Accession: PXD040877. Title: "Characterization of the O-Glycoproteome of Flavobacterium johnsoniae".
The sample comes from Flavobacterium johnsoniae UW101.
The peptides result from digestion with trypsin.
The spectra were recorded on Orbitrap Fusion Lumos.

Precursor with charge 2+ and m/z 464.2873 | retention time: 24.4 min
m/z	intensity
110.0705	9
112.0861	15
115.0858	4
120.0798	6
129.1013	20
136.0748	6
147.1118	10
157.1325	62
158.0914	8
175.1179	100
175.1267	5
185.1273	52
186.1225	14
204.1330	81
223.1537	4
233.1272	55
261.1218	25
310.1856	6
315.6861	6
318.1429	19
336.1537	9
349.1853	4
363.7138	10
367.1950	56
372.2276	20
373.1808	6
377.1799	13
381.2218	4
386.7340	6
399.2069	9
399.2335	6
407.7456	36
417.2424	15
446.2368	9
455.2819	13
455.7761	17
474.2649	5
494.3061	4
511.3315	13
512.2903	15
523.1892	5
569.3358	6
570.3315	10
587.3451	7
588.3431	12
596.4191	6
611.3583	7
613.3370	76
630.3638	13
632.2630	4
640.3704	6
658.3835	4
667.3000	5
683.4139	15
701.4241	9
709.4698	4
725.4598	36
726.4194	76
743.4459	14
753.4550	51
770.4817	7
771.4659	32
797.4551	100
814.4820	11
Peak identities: 175.1179 is y1 +R; 417.2424 is y3 +LE; 630.3638 is y5 +GR; 315.6861 is y5++; 743.4459 is y6 +I; 372.2276 is y6++; 814.4820 is y7 +A; 407.7456 is y7++; 185.1273 is b2 +IA; 511.3315 is b5 +IGR; 753.4550 is b7 +LE; 158.0914 is y1-NH3; 399.2335 is y3-H2O; 613.3370 is y5-NH3; 726.4194 is y6-NH3; 363.7138 is y6-NH3++; 797.4551 is y7-NH3; 494.3061 is b5-NH3; 157.1325 is a2; 725.4598 is a7; 455.2819 is precursor-H2O++; 455.7761 is precursor-NH3++; 112.0861 is immonium R-NH3
Interpretation: IAIGRLER (prob. 98%)
Modifications: none; Elemental formula: C40H74N14O11; Theoretical neutral mass: 926.5661 Da; Intensity explained: 58%; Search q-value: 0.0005; Source protein: Large ribosomal subunit assembly factor BipA (bipA, A5FA32); Residues: 219-226; Precursor neutral mass: 926.560 Da; Order not shown by the fragments: G4-R5, L6-E7